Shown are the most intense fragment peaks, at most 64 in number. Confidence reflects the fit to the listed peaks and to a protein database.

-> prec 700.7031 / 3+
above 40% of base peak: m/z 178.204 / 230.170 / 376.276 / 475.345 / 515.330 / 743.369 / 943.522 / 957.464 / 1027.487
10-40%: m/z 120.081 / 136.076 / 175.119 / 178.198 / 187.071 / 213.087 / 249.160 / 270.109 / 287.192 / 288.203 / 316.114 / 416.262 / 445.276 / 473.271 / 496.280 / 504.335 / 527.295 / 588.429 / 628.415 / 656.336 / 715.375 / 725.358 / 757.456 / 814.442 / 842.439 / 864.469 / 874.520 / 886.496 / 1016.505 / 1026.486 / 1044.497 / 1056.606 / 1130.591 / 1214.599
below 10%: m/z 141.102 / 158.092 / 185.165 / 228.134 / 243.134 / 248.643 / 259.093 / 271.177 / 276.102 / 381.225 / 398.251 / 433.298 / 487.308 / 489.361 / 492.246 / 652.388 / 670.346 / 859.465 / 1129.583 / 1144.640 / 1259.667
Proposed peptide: RQLEESVDSLGEELVQLR
Probability correct: 0.99
Modifications: none | Error: +0.8 ppm | Backbone bonds with an ion: 15 of 17 | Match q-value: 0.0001 | Source protein: Kinesin-1 heavy chain (Kif5b, Q61768) | Location: 658-675 | Species: Mus musculus | Neutral mass: 2099.087 Da
Fragment assignments: y1 (175.119), y2 (288.203), y3 (416.262), y4 (515.330), y5 (628.415), y6 (757.456), y7 (886.496), y8 (943.522), y9 (1056.606), b3 (398.251), b4 (527.295), b5 (656.336), b6 (743.369), b7 (842.439), b8 (957.464), b9 (1044.497), b11 (1214.599), y1-17 (158.092), y2-17 (271.177), b3-17 (381.225), b6-18 (725.358), b9-18 (1026.486), a6 (715.375), a7 (814.442), a9 (1016.505), int. GE (187.071), int. VQ (228.134), int. LE (243.134), int. EE (259.093), int. GEE (316.114), b9-18 13C (1027.487)

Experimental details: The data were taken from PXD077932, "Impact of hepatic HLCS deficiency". The material is from Mus musculus. Conditions of this sample: run type: fraction series; material: liver; genotype: Hlcs floxed; time: 24 h fasted; tmt mix: eGFP-injected control and iCre-injected Hlcs liver knockout; fraction: 6. The peptides come from proteins digested with trypsin. For these measurements the instrument was Orbitrap Fusion Lumos and fragmentation was done by HCD.